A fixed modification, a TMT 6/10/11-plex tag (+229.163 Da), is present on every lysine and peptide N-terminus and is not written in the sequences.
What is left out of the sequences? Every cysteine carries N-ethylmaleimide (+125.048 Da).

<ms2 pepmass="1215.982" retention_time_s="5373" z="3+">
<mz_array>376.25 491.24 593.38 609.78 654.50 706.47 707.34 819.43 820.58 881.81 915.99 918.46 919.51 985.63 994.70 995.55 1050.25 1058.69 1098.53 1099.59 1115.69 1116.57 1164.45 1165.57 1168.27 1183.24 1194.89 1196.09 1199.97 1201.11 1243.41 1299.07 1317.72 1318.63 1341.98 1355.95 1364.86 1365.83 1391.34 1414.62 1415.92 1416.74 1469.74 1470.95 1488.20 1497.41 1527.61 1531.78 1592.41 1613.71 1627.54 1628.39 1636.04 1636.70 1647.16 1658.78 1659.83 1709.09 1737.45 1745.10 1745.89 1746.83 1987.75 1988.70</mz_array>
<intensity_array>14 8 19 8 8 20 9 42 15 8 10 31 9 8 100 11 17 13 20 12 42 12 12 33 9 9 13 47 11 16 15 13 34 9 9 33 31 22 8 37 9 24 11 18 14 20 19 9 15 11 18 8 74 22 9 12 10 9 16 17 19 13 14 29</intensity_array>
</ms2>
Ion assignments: [(376.25, "y1"), (491.24, "y2"), (593.38, "b3"), (609.78, "b9++"), (654.50, "y3"), (819.43, "b5"), (820.58, "b5 isotope"), (881.81, "y10++"), (918.46, "b6"), (919.51, "b6 isotope"), (985.63, "y12-H2O++"), (994.70, "y12++"), (1058.69, "y13++"), (1098.53, "y5"), (1099.59, "y5 isotope"), (1115.69, "y14++"), (1165.57, "y15++"), (1243.41, "y17++"), (1317.72, "b10"), (1318.63, "b10 isotope"), (1364.86, "y19++"), (1414.62, "y20++"), (1416.74, "b11"), (1469.74, "y8"), (1470.95, "y21++"), (1488.20, "b22-NH3++ or b22-H2O++"), (1527.61, "y22++"), (1627.54, "y24++"), (1636.04, "b24++"), (1658.78, "b13"), (1659.83, "b13 isotope")]
Peptide matches: {"YAELLVS[Formyl]QGVVNQPEYEEEISKYDK": 0.85}
Mods: formylation on S7
Molecular formula: C156[13C]12H260N33[15N]3O53
Calculated monoisotopic mass: 3644.9070 Da
Matched intensity: 59%
Bond coverage: 17 of 24
Protein match: 2-oxoglutarate dehydrogenase complex component E1 (Ogdh, Q60597)
Position in protein: 540-564
Protein's organism: Mus musculus
Precursor neutral mass: 3644.924 Da
Stretches of unproven order: A2-E3, S7-Q8, P14-E15, Y16-E17, E18-I20, S21-K22

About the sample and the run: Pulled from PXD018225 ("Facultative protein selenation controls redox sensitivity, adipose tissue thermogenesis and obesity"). The sample derives from Mus musculus. Proteolytic enzyme: trypsin. The mass spectrometer used was LTQ Orbitrap Velos, with CID as the fragmentation method. MS2 resolution: low (0.5 m/z tolerance).